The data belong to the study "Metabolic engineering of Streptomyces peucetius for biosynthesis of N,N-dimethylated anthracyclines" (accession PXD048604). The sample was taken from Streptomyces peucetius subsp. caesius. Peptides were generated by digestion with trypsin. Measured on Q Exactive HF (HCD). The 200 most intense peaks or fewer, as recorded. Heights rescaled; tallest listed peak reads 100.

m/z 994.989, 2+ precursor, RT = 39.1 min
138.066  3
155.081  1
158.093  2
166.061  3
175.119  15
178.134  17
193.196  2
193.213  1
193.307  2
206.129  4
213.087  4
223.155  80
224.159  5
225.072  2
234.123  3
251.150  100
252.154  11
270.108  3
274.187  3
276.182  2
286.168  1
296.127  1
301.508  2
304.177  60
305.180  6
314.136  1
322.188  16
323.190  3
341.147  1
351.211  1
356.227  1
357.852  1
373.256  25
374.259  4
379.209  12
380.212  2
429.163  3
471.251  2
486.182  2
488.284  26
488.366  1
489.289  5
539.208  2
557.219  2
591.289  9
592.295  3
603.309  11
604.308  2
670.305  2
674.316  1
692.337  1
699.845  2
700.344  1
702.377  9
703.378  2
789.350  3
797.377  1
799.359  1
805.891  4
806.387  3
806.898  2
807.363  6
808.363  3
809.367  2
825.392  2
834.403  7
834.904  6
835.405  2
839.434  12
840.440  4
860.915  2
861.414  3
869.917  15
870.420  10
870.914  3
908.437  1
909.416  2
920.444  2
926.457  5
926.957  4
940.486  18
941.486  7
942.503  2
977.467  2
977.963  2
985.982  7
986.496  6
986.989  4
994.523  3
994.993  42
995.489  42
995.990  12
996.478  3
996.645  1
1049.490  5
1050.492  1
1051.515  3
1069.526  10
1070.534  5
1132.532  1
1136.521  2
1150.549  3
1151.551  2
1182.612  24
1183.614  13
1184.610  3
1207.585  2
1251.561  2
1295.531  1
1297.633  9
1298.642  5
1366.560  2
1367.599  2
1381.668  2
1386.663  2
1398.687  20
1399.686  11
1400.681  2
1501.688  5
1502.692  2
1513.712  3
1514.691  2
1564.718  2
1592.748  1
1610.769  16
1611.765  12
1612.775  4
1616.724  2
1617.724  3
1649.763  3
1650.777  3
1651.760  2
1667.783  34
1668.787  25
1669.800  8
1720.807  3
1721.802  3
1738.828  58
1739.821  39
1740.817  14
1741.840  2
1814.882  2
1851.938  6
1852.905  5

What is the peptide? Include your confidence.
HLAGPDTDLETHVDDVVR
Match confidence: 99%
Also possible: nothing close

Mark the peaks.
y1: 175.119
y2: 274.187
y3: 373.256
y4: 488.284
y5: 603.309
y6: 702.377
y7: 839.434
y8: 940.486
y9: 1069.526
y10: 1182.612
y11: 1297.633
y12: 1398.687
y12++: 699.845
y13: 1513.712
y14: 1610.769
y14++: 805.891
y15: 1667.783
y15++: 834.403
y16: 1738.828
y16++: 869.917
y17++: 926.457
b2: 251.150
b3: 322.188
b4: 379.209
b6: 591.289
b7: 692.337
b8: 807.363
b9: 920.444
b10: 1049.490
b11: 1150.549
b13: 1386.663
b14: 1501.688
b15: 1616.724
y1-NH3: 158.093
y3-NH3: 356.227
y4-NH3: 471.251
y9-H2O: 1051.515
y12-NH3: 1381.668
y14-H2O: 1592.748
y14-NH3++: 797.377
y15-H2O: 1649.763
y15-H2O++: 825.392
y16-H2O: 1720.807
y16-H2O++: 860.915
b3-H2O: 304.177
b8-H2O: 789.350
b11-H2O: 1132.532
a2: 223.155
a4: 351.211
parent-H2O++: 985.982
parent++: 994.993
int. GP: 155.081
int. PD: 213.087
int. GPD: 270.108
int. PDT-H2O: 296.127
int. PDT: 314.136
int. AGPD: 341.147
int. PDTD: 429.163
a2 isotope: 224.159
b2 isotope: 252.154
b3-H2O isotope: 305.180
b3 isotope: 323.190
y3 isotope: 374.259
b4 isotope: 380.212
y4 isotope: 489.289
b6 isotope: 592.295
y5 isotope: 604.308
y12++ isotope: 700.344
y6 isotope: 703.378
y14++ isotope: 806.387
b8 isotope: 808.363
b8 2nd isotope: 809.367
y15++ isotope: 834.904
y15++ 2nd isotope: 835.405
y7 isotope: 840.440
y16-H2O++ isotope: 861.414
y16++ isotope: 870.420
y16++ 2nd isotope: 870.914
y17++ isotope: 926.957
y8 isotope: 941.486
parent++ isotope: 995.489
parent++ 2nd isotope: 995.990
b10 isotope: 1050.492
y9 isotope: 1070.534
b11 isotope: 1151.551
y10 isotope: 1183.614
y10 2nd isotope: 1184.610
y11 isotope: 1298.642
y12 isotope: 1399.686
y12 2nd isotope: 1400.681
b14 isotope: 1502.692
y14 isotope: 1611.765
y14 2nd isotope: 1612.775
b15 isotope: 1617.724
y15-H2O isotope: 1650.777
y15 isotope: 1668.787
y15 2nd isotope: 1669.800
y16-H2O isotope: 1721.802
y16 isotope: 1739.821
y16 2nd isotope: 1740.817

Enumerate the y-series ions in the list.
y1, y2, y3, y4, y5, y6, y7, y8, y9, y10, y11, y12, y13, y14, y15, y16 and y17.

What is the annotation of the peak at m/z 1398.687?
Ion: y12. m/z: 1398.687. Corresponds to the last 12 residues (TDLETHVDDVVR), charge 1+.

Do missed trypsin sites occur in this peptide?
It has none.